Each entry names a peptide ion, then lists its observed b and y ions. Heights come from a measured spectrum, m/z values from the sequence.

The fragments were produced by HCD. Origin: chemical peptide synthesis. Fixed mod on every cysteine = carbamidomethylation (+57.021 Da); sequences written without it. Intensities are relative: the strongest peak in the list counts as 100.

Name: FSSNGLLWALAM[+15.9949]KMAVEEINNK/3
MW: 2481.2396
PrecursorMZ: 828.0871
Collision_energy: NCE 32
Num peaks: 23
147.113 53 y1
235.108 94 b2
261.156 69 y2
375.199 100 y3
488.283 66 y4
588.308 23 y10²⁺
617.325 38 y5
661.826 23 y11²⁺
697.344 34 y12²⁺
746.368 78 y6
753.886 31 y13²⁺
789.405 66 y14²⁺
845.436 58 y7
882.445 80 y15²⁺
916.473 85 y8
938.987 93 y16²⁺
976.489 21 b9
1024.039 42 y18²⁺
1047.514 55 y9
1168.574 34 b21²⁺
1175.609 34 y10
1322.644 40 y11
1393.681 36 y12

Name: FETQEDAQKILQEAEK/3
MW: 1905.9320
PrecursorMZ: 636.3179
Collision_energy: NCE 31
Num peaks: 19
147.113 27 y1
276.155 8 y2
277.118 55 b2
347.193 9 y3
476.235 7 y4
479.782 5 y8²⁺
506.225 3 b4
579.330 7 y10²⁺
604.294 15 y5
636.843 78 y11²⁺
701.365 30 y12²⁺
717.378 25 y6
765.394 19 y13²⁺
815.918 100 y14²⁺
830.462 19 y7
880.439 19 y15²⁺
958.557 9 y8
1272.679 4 y11
1401.722 4 y12

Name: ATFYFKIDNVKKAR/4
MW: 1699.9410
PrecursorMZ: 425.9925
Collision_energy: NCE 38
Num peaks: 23
173.092 24 b2
175.119 79 y1
246.156 32 y2
251.677 5 y4²⁺
301.211 4 y5²⁺
320.160 2 b3
357.893 2 y9³⁺
358.232 21 y6²⁺
374.251 78 y3
406.915 5 y10³⁺
415.746 32 y7²⁺
461.270 7 y11³⁺
472.288 49 y8²⁺
502.346 94 y4
510.293 2 y12³⁺
536.335 74 y9²⁺
609.870 43 y10²⁺
691.401 15 y11²⁺
715.457 57 y6
815.459 2 y13²⁺
830.484 100 y7
943.568 91 y8
1071.663 20 y9

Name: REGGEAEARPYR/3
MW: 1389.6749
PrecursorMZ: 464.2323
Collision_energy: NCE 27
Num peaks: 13
175.119 6 y1
218.121 2 y3²⁺
331.690 100 y5²⁺
400.194 1 b4
431.730 20 y7²⁺
435.235 12 y3
478.731 6 b9²⁺
529.237 17 b5
553.273 6 y10²⁺
600.274 9 b6
608.789 9 b11²⁺
617.794 14 y11²⁺
729.316 40 b7

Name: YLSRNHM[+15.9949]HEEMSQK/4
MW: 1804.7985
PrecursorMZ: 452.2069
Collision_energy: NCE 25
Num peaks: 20
147.113 4 y1
277.155 6 b2
362.203 6 y3
386.198 1 b6²⁺
391.499 1 y9³⁺
395.514 3 b9³⁺
438.528 2 b10³⁺
482.208 2 b11³⁺
493.244 5 y4
510.558 100 y12³⁺
511.219 35 b12³⁺
518.215 5 y8²⁺
528.246 3 b8²⁺
548.252 83 y13³⁺
586.745 1 y9²⁺
622.286 2 y5
657.288 3 b10²⁺
722.808 1 b11²⁺
751.329 1 y6
766.324 1 b12²⁺

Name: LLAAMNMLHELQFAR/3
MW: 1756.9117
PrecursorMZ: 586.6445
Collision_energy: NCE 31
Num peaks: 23
175.119 6 y1
227.175 32 b2
246.156 3 y2
298.213 7 b3
369.250 1 b4
393.224 5 y3
450.738 8 y7²⁺
507.280 4 y8²⁺
521.283 7 y4
572.800 3 y9²⁺
629.822 13 y10²⁺
634.367 11 y5
695.342 22 y11²⁺
730.860 30 y12²⁺
745.374 1 b7
763.410 23 y6
766.379 100 y13²⁺
822.921 14 y14²⁺
900.469 41 y7
1013.553 17 y8
1144.593 5 y9
1258.636 5 y10
1389.677 1 y11

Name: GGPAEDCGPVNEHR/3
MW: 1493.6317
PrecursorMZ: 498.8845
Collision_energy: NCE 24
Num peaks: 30
115.050 11 b2
156.593 3 y2²⁺
175.119 6 y1
212.103 26 b3
221.114 1 y3²⁺
278.135 6 y4²⁺
283.140 15 b4
312.178 9 y2
376.196 13 y6²⁺
404.707 13 y7²⁺
412.183 9 b5
441.220 8 y3
484.722 38 y8²⁺
527.210 1 b6
542.235 57 y9²⁺
555.263 36 y4
606.757 93 y10²⁺
642.275 100 y11²⁺
654.332 8 y5
687.240 2 b7
690.802 62 y12²⁺
719.312 1 y13²⁺
744.262 5 b8
751.385 11 y6
808.406 11 y7
841.315 1 b9
940.383 1 b10
968.437 2 y8
1083.464 2 y9
1212.506 1 y10

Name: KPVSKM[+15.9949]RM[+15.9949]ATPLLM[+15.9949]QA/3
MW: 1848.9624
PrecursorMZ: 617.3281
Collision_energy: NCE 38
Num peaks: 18
218.114 36 y2
226.155 16 b2
325.223 19 b3
365.149 21 y3
412.255 7 b4
422.247 2 b7²⁺
478.233 2 y4
531.283 5 b9²⁺
540.350 2 b5
581.807 30 b10²⁺
582.299 15 y10²⁺
630.334 11 b11²⁺
686.876 100 b12²⁺
687.386 63 b6
743.418 46 b13²⁺
789.417 9 y7
816.935 4 b14²⁺
1162.607 4 b10

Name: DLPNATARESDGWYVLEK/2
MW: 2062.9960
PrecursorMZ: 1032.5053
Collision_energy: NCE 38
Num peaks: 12
147.113 75 y1
276.155 50 y2
389.239 70 y3
488.308 23 y4
707.323 13 b13²⁺
788.855 13 b14²⁺
1055.512 47 b10
1170.539 100 b11
1227.560 52 b12
1413.639 68 b13
1576.703 41 b14
1675.771 17 b15

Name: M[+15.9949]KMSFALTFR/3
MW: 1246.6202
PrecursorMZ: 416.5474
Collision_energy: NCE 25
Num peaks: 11
175.119 46 y1
268.663 10 y4²⁺
276.138 3 b2
322.187 20 y2
407.178 6 b3
423.235 100 y3
494.210 8 b4
536.319 69 y4
607.356 27 y5
641.279 15 b5
712.316 37 b6